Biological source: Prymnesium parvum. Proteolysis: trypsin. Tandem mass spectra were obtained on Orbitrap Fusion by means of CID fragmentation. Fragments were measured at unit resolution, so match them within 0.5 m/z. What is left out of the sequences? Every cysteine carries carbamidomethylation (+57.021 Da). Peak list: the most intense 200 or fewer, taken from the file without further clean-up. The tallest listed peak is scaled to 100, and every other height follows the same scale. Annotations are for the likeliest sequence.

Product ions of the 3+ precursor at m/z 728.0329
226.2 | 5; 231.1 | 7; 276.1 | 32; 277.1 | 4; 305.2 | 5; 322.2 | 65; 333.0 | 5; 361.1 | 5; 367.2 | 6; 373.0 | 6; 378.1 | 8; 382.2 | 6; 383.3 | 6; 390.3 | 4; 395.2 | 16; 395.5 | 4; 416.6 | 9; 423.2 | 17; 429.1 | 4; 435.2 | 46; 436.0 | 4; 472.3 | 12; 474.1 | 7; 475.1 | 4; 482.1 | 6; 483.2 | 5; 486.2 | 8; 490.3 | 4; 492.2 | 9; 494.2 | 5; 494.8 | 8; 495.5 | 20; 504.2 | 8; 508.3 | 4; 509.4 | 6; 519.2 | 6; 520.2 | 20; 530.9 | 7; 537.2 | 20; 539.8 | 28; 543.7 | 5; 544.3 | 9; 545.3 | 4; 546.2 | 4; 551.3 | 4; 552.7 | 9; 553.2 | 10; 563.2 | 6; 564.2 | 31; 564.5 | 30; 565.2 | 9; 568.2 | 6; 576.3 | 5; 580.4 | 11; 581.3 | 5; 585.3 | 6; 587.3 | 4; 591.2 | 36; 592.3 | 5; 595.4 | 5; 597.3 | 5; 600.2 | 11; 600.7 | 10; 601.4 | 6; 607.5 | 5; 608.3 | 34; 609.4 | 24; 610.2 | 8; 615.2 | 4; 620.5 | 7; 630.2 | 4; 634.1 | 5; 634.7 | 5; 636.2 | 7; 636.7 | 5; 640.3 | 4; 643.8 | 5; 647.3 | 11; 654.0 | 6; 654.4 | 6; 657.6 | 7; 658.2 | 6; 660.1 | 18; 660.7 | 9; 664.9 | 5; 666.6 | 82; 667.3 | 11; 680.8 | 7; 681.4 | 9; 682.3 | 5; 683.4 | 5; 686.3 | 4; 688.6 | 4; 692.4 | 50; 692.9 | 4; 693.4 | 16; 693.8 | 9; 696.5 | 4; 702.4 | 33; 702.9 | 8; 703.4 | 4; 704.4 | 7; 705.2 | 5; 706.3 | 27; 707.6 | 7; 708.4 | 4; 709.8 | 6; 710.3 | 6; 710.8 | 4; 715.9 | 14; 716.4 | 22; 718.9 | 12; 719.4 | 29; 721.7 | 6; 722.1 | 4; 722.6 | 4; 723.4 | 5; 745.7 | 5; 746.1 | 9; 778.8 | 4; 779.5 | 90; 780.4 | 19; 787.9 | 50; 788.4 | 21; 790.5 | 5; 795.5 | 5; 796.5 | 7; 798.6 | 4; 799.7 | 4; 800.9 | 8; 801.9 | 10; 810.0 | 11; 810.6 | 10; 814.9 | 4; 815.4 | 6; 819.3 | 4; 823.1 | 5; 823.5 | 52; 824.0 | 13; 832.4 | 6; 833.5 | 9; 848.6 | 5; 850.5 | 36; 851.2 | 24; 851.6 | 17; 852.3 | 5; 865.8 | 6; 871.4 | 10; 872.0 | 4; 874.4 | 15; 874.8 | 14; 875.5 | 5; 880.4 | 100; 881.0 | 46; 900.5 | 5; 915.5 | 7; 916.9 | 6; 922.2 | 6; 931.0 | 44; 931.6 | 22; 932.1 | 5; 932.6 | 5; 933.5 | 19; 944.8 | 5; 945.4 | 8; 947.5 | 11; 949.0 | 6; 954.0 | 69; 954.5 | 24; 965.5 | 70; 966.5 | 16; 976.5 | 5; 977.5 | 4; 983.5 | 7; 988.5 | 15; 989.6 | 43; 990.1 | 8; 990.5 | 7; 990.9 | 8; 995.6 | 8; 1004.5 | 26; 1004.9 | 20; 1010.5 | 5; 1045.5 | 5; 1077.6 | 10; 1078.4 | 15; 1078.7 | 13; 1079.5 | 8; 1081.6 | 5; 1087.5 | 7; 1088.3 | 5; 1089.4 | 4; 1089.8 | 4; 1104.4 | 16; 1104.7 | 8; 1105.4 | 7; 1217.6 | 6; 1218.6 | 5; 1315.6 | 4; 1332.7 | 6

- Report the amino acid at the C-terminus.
  Arginine [R].

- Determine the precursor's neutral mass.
  Computed: 2181.077 Da. Method: (m/z − 1.00728) × 3.

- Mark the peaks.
  322.2 [y2 +FR] | 435.2 [y3 +I] | 564.2 [y4 +E] | 692.4 [y5 +Q] | 779.5 [y6 +S] | 850.5 [y7 +A] | 965.5 [y8 +D] | 1078.7 [y9 +L] | 539.8 [y9^2] | 666.6 [y12^2 +PGV] | 787.9 [y14^2 +DK] | 823.5 [y15^2 +A] | 880.4 [y16^2 +N] | 954.0 [y17^2 +F] | 989.6 [y18^2 +A] | 276.1 [b3 +GFA] | 423.2 [b4 +F] | 537.2 [b5 +N] | 608.3 [b6 +A] | 723.4 [b7 +D] | 1217.6 [b12] | 1332.7 [b13 +D] | 702.4 [b14^2 +A] | 746.1 [b15^2 +S] | 810.0 [b16^2 +Q] | 874.4 [b17^2 +E] | 931.0 [b18^2 +I] | 1004.5 [b19^2 +F] | 947.5 [y8-H2O] | 520.2 [b5-NH3] | 591.2 [b6-NH3] | 706.3 [b7-NH3] | 800.9 [b16-H2O^2] | 592.3 [b6-NH3+i] | 780.4 [y6+i] | 966.5 [y8+i] | 1218.6 [b12+i]

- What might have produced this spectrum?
  * GFAFNADKPGVLDASQEIFR - 99%

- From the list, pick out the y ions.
  y2, y3, y4, y5, y6, y7, y8, y9, y12, y14, y15, y16, y17 and y18.

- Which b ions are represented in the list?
  b3, b4, b5, b6, b7, b12, b13, b14, b15, b16, b17, b18 and b19.

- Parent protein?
  magnesium chelatase (AB1Y20_016567, A0AB34ICV3), residues 1201 to 1220.

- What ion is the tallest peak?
  Ion y16^2 is the peak at m/z 880.4: the last 16 residues (NADKPGVLDASQEIFR), charge 2+.